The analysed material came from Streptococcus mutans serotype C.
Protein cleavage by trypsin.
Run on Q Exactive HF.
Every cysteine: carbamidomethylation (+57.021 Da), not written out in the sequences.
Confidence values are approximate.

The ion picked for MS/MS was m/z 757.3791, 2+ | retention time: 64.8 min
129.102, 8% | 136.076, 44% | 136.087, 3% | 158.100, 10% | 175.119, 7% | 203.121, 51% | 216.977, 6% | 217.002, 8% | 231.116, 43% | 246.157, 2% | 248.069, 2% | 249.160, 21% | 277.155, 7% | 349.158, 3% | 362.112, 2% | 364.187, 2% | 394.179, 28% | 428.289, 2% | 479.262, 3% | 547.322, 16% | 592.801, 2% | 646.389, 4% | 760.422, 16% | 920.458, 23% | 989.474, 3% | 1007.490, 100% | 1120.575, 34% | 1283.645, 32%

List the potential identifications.
  MVYISCNVSTLAR 99%

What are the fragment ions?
{"175.119": "y1", "246.157": "y2", "547.322": "y5", "646.389": "y6", "760.422": "y7", "920.458": "y8", "1007.490": "y9", "1120.575": "y10", "1283.645": "y11", "231.116": "b2", "394.179": "b3", "989.474": "y9-H2O", "203.121": "a2", "248.069": "int. SC", "249.160": "int. YI-CO", "277.155": "int. YI", "362.112": "int. SCN", "364.187": "int. YIS", "136.076": "immonium Y"}

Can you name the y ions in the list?
y1, y2, y5, y6, y7, y8, y9, y10 and y11.

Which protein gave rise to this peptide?
23S rRNA (Uracil(1939)-C(5))-methyltransferase RlmD (rlmD, A0AAX1K2N5), residues 404 to 416.

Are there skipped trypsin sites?
Count: 0.